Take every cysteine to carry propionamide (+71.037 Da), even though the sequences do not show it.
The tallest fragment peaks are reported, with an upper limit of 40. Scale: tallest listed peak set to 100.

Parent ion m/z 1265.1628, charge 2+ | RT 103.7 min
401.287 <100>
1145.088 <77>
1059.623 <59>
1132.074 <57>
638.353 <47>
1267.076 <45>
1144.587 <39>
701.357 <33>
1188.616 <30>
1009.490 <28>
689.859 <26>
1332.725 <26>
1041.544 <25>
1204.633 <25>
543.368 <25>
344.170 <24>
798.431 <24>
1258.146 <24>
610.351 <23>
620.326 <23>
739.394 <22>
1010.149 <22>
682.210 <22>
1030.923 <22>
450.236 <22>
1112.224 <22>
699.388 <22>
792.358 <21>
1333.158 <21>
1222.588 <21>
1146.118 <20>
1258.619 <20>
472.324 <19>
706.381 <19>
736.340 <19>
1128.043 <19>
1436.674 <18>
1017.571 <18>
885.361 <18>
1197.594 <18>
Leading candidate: GALPEGITSELECVTNSTLAAIIR
Assignment confidence: high, 90%
Lower-ranked matches: none
Molecular formula: C108H185N29O38S | Monoisotopic mass: 2528.3156 Da | Matched intensity: 41% | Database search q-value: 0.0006 | Organism: Homo sapiens | Stretches of unproven order: G1-L3, P4-I7, S9-E12, C13-V14, T15-L19, I22-R24
Matched peaks: 401.287: y3 | 1145.088: y21(2+) M+1 | 1059.623: y10 | 638.353: b7 | 1144.587: y21(2+) | 1332.725: y12 | 543.368: y5 | 610.351: a7 | 739.394: b8 | 450.236: b5-H2O | 472.324: y4 | 1197.594: b12

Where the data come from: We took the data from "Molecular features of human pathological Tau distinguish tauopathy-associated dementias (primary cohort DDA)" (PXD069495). Taxonomy: Homo sapiens. Sample details: material: cerebral cortex; clinical group: chronic traumatic encephalopathy; extract: sarkosyl-insoluble fraction. Protease for the digest: trypsin. MS instrument: timsTOF Pro.